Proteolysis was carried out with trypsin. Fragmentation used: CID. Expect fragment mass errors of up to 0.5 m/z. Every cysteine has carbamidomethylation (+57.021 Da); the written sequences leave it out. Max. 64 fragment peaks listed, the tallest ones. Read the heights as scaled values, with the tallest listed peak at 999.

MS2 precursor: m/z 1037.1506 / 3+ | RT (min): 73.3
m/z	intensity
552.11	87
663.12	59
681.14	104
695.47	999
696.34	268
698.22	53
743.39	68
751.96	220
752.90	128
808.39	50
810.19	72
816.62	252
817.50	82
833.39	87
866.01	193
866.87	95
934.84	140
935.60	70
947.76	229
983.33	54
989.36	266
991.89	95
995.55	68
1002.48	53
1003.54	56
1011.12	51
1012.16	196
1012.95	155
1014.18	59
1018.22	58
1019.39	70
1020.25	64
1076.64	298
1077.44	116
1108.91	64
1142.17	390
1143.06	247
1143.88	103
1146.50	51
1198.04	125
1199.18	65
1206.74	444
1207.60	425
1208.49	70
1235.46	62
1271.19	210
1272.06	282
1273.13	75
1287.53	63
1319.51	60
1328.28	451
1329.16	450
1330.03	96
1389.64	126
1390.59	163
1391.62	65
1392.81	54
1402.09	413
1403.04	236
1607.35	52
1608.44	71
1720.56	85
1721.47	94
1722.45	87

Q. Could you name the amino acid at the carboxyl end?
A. Residue: lysine (K).

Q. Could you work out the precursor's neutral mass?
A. By the relation M = (m/z − 1.00728) × 3, M is 3108.430 Da.

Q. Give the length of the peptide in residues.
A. The peptide has 27 residues.

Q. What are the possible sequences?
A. SGYFNEEMEEYVEIPSDSGITFNVKPK
Match confidence: 0.99

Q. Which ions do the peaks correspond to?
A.
mz,ion
695.47,y13++
1328.28,y23++
1206.74,y21++
1402.09,y24++
1142.17,y20++
1076.64,y19++
989.36,y25+++
816.62,y15++
947.76,y17++
751.96,y14++
1271.19,y22++
1012.16,y18++
866.01,y16++
934.84,y24+++
1389.64,y13+
1721.47,b14+ 13C
552.11,b5-NH3+
833.39,y7+
1720.56,b14+
698.22,b6+

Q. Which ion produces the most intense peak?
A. m/z 695.47 is y13++: the last 13 residues (PSDSGITFNVKPK), charge 2+.

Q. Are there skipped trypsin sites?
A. Missed cleavages: none.